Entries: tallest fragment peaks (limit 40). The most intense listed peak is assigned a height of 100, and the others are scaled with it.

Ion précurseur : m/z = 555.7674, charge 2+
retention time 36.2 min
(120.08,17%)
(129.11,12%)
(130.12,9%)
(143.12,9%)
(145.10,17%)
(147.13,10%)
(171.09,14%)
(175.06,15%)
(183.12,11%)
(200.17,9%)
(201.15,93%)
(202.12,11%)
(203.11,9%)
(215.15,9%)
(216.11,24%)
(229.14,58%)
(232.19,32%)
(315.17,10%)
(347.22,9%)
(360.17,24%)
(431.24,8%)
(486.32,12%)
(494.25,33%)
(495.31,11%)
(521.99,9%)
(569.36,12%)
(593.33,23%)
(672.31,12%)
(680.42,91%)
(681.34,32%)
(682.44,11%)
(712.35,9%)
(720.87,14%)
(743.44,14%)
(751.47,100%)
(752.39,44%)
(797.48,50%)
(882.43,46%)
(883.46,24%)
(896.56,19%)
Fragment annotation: F immonium = 120.08, y1 = 175.06, a2 = 201.15, y2-NH3 = 215.15, b2 = 229.14, y2 = 232.19, y3 = 347.22, b3 = 360.17, b4 = 431.24, y4 = 494.25, y4 13C = 495.31, y5 = 593.33, y6 = 680.42, y6 13C = 681.34, y7 = 751.47, y7 13C = 752.39, y8 = 882.43, y8 13C = 883.46
Suggested sequence: DLMASVFDGR
Estimated confidence: 99%
Modified residues: none; Molecular formula: C47H75N13O16S; Calculated monoisotopic mass: 1109.5175 Da; Explained intensity: 69%; Bonds covered: 8 of 9; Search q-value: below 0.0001; Taxon: Nitrosopumilus maritimus; Measured neutral mass: 1109.520 Da; Order taken from the database: D1-L2

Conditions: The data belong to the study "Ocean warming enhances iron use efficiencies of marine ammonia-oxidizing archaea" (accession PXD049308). Material from Nitrosopumilus maritimus SCM1 was analysed. Sample details: strain: SCM1; material: whole cells; medium: trace metal clean medium with 1 mM ammonia. Peptides were produced with trypsin as the protease. Analysis was carried out on Orbitrap Fusion. Low-resolution MS/MS; allow 0.5 m/z on fragment masses.